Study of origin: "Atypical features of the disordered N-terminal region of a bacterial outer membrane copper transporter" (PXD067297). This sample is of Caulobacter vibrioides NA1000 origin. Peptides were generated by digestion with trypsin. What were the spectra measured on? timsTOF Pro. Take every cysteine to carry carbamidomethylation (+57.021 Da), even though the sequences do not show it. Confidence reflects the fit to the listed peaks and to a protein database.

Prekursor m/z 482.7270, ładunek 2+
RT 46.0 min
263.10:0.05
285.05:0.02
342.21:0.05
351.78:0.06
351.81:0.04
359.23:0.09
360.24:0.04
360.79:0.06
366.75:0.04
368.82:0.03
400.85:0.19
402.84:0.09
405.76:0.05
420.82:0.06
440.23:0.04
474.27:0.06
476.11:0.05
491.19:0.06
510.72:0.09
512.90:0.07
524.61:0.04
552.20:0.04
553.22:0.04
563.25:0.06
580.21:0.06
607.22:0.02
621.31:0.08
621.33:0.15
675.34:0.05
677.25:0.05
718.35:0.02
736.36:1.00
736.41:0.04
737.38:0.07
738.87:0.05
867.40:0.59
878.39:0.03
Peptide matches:
* PMDFDALR, 99%
Matched intensity: 59% | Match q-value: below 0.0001 | Protein match: NADH-quinone oxidoreductase subunit F (nuoF, A0A0H3C9B9) | Species: Caulobacter vibrioides | Measured neutral mass: 963.439 Da | Residues the ladder does not order: L7-R8
Peak annotations:
  359.23 y3
  474.27 y4
  621.33 y5
  736.36 y6
  867.40 y7
  491.19 b4
  677.25 b6
  342.21 y3-NH3
  718.35 y6-H2O
  263.10 internal-DF